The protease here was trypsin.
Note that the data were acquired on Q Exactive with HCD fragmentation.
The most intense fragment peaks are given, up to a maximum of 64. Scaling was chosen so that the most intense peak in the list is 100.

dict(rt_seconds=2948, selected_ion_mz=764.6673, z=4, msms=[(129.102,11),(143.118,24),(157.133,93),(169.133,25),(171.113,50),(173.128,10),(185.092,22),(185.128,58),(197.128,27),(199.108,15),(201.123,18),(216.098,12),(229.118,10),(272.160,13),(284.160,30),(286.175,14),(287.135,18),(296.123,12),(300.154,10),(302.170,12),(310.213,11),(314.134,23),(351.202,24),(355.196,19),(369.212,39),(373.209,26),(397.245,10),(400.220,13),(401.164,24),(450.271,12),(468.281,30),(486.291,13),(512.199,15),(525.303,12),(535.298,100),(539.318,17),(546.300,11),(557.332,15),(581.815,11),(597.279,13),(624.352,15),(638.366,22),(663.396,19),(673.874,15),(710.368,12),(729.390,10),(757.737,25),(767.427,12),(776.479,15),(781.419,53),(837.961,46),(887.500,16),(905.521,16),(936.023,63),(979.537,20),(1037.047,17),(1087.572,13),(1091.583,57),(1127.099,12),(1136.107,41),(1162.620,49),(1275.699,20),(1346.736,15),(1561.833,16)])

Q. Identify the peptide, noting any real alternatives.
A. AITTVAVEPTDSPVISQALAGEELKPGPHK
How sure: 99%

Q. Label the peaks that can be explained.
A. y5 535.298 | y6 663.396 | y7 776.479 | y8 905.521 | y10 1091.583 | y10++ 546.300 | y11 1162.620 | y11++ 581.815 | y12 1275.699 | y13 1346.736 | y13++ 673.874 | y15 1561.833 | y15++ 781.419 | y16++ 837.961 | y17++ 887.500 | y18++ 936.023 | y18+++ 624.352 | y19++ 979.537 | y20++ 1037.047 | y21++ 1087.572 | y22++ 1136.107 | y22+++ 757.737 | b2 185.128 | b3 286.175 | b5 486.291 | b6 557.332 | y1-H2O 129.102 | y14-NH3++ 729.390 | y22-H2O++ 1127.099 | b4-H2O 369.212 | b5-H2O 468.281 | b6-H2O 539.318 | b8-H2O 767.427 | a2 157.133 | int(VA-CO) 143.118 | int(PV-CO) 169.133 | int(VA) 171.113 | int(TV-CO) 173.128 | int(SP) 185.092 | int(PV) 197.128 | int(PT) 199.108 | int(TV) 201.123 | int(SQ) 216.098 | int(VE) 229.118 | int(TVA) 272.160 | int(SPV) 284.160 | int(SQA) 287.135 | int(PTD-H2O) 296.123 | int(AVE) 300.154 | int(TTV) 302.170 | int(PVI) 310.213 | int(PTD) 314.134 | int(TTVA) 373.209 | int(SPVI) 397.245 | int(ISQA) 400.220 | int(PTDS) 401.164 | int(PVISQ) 525.303

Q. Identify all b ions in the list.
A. b2, b3, b5 and b6.

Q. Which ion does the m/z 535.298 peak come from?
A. m/z 535.298, ion y5, the last 5 residues (PGPHK), charge 1+.

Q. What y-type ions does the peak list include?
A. y5, y6, y7, y8, y10, y11, y12, y13, y15, y16, y17, y18, y19, y20, y21 and y22.

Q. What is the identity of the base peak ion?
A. For m/z 535.298, the assignment is y5: the last 5 residues (PGPHK), charge 1+.